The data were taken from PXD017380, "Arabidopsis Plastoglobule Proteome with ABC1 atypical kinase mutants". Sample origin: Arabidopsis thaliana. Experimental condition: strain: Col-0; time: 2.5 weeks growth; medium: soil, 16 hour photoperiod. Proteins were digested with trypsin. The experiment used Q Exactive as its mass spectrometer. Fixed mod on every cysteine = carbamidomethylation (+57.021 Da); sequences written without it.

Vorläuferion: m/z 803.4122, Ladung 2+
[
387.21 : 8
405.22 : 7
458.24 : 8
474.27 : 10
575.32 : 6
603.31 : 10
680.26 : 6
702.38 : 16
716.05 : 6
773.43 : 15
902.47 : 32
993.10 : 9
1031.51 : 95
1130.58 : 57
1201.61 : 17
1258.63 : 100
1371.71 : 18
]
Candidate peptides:
1) SFLGAVEEAVEEIGR	0.99
Calculated monoisotopic mass: 1604.8046 Da; Precursor error: +3.3 ppm; Matched intensity: 95%; Cleavages seen: 10 of 14; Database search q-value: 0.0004; Precursor neutral mass: 1604.810 Da; Residues the ladder does not order: S1-F2, E12-R15
Fragment assignments: 387.21 is y(7)(2+); 405.22 is b(4); 458.24 is b(5)-H2O; 474.27 is y(4); 575.32 is b(6); 603.31 is y(5); 702.38 is y(6); 773.43 is y(7); 902.47 is y(8); 1031.51 is y(9); 1130.58 is y(10); 1201.61 is y(11); 1258.63 is y(12); 1371.71 is y(13)